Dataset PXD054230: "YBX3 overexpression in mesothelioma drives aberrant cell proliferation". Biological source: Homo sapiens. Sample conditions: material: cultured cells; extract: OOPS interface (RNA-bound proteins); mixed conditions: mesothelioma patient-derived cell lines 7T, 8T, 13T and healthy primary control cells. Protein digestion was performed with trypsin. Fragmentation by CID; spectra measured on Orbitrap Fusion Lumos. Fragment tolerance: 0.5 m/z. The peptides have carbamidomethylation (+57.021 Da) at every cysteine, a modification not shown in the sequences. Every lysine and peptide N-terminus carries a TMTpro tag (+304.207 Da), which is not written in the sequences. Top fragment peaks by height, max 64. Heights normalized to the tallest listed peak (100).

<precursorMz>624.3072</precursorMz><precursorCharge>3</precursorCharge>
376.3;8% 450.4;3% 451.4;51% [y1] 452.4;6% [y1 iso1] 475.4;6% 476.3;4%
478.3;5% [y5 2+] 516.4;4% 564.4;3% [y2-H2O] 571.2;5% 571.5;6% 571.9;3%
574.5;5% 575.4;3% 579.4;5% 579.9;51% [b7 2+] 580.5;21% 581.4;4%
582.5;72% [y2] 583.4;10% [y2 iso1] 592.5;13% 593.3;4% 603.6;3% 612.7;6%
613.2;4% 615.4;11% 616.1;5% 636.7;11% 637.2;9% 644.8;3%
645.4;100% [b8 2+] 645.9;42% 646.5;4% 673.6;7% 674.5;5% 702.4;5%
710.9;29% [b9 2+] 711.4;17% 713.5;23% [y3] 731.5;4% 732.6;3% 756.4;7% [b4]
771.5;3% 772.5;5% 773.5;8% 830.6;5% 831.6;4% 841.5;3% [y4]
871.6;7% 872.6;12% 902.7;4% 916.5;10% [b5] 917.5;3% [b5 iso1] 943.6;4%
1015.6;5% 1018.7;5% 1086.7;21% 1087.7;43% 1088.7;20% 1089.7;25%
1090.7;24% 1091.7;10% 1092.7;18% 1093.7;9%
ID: SSNYCNQMMK, 99%
Chemical formula: C65[13C]14H129N17[15N]4O24S3
Precursor mass error: -1.9 ppm
Share of listed intensity explained: 45%
Precursor neutral mass: 1869.900 Da
Termini: one end was not made by the enzyme
Residues the ladder does not order: S1-Y4